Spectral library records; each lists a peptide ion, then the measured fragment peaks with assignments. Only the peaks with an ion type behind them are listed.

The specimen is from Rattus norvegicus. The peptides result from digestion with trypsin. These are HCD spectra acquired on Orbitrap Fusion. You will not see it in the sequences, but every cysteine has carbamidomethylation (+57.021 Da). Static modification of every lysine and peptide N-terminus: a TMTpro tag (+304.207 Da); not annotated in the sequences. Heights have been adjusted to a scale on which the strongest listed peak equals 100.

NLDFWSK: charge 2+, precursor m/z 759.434
120.08 12 imm F
159.09 18 imm W
305.21 52 tag ion
391.26 13 a1
419.26 59 b1
451.32 55 y1
504.35 15 a2
532.34 20 b2
538.35 61 y2
647.37 100 b3
724.43 39 y3
766.44 15 a4
794.44 53 b4
871.50 41 y4
952.52 21 a5
980.52 16 b5
986.53 13 y5
1067.55 11 b6
Reliability: near certain

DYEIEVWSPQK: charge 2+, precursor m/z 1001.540
305.21 31 tag ion
420.24 39 b1
451.32 55 y1
579.38 9 y2
583.30 14 b2
676.43 100 y3
684.35 13 a3
712.35 48 b3
763.46 40 y4
797.44 8 a4
825.43 28 b4
926.48 8 a5
949.54 21 y5
954.47 80 b5
1025.55 7 a6
1048.61 12 y6
1053.54 54 b6
1239.62 9 b7
1308.65 5 b8-H2O
1326.65 11 b8
Reliability: near certain

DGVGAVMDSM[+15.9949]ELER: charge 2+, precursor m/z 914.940
175.12 24 y1
305.21 14 tag ion
417.25 16 y3
420.24 33 b1
477.26 13 b2
548.34 12 a3
576.33 14 b3
633.35 12 b4
704.39 15 b5
716.36 52 y6-CH4SO
780.35 9 y6
803.46 13 b6
882.94 100 p-CH4SO++
1049.53 13 b8
1189.55 13 y11-CH4SO
1345.64 36 y13-CH4SO
Reliability: near certain

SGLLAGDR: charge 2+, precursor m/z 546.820
158.09 15 y1-NH3
175.12 100 y1
244.09 3 internal AGD
273.12 10 y2-NH3
284.20 3 internal GLL
290.15 3 y2
305.21 6 tag ion
330.14 14 y3-NH3
347.17 6 y3
392.25 8 b1
401.18 11 y4-NH3
418.20 9 y4
449.27 11 b2
514.26 4 y5-NH3
531.29 7 y5
534.36 10 a3
537.82 5 p-H2O++
562.35 38 b3
647.44 3 a4
675.44 25 b4
701.39 8 y7
746.47 8 b5
918.52 9 b7
Reliability: near certain

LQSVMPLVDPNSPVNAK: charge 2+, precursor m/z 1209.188
183.15 6 internal PL-CO
211.14 7 internal PL
212.10 10 internal PN
299.13 9 internal PNS
305.21 36 tag ion
315.17 6 internal QSV
390.30 25 a1
414.16 5 internal DPNS
418.30 80 b1
425.24 20 internal PLVD
451.32 60 y1
518.36 5 a2
522.36 36 y2
546.36 45 b2
605.39 11 a3
615.38 17 b3-H2O
633.39 75 b3
636.40 48 y3
704.46 33 a4
714.45 31 b4-H2O
732.46 100 b4
832.52 59 y5
835.50 9 a5
863.50 98 b5
919.55 22 y6
1073.63 15 b7
1113.62 12 y8-NH3
1130.65 68 y8
1172.70 9 b8
1245.68 13 y9
1287.73 24 b9
1554.88 9 y12
Reliability: near certain